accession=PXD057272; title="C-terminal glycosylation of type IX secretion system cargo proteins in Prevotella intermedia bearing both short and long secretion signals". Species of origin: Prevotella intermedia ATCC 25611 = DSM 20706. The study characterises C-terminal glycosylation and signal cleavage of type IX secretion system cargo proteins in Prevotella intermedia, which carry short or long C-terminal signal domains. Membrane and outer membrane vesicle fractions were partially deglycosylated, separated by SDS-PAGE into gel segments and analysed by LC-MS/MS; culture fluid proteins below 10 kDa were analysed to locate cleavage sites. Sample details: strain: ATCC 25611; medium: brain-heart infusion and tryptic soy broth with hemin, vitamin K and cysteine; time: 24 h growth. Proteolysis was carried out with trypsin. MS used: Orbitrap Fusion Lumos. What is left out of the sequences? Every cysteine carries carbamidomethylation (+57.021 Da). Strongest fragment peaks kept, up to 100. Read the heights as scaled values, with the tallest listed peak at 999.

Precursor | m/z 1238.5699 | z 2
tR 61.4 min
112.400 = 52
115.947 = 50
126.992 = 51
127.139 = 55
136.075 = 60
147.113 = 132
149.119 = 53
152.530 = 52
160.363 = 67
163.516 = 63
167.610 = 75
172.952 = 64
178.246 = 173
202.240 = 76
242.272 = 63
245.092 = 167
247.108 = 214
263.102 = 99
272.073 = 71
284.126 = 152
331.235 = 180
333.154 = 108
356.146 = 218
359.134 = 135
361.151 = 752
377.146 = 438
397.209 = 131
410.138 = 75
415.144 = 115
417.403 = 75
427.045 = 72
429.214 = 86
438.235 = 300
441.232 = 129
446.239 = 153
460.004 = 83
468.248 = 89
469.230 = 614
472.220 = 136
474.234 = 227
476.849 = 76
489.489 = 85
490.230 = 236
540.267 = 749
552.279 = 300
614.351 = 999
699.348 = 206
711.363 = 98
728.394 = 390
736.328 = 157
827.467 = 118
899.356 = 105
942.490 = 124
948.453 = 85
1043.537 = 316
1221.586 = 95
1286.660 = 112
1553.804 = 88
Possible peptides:
1. [Acetyl]-YGNLFDM[Oxidation]YEEITDVNPGELAK (0.75)
2. other (0.25)
Neutral mass: 2475.125 Da
Fragment matches: immonium Y (136.075), y1 (147.113), b2-18 (245.092), b2 (263.102), internal PGE (284.126), y3 (331.235), b3-18 (359.134), b3 (377.146), internal PGEL (397.209), internal FDM[Oxidation] (410.138), internal PGELA (468.248), b4-18 (472.220), b4 (490.230), y6 (614.351), y13-17^2 (699.348), y7-17 (711.363), y7 (728.394), y8 (827.467), b7 (899.356), y9 (942.490), y10 (1043.537)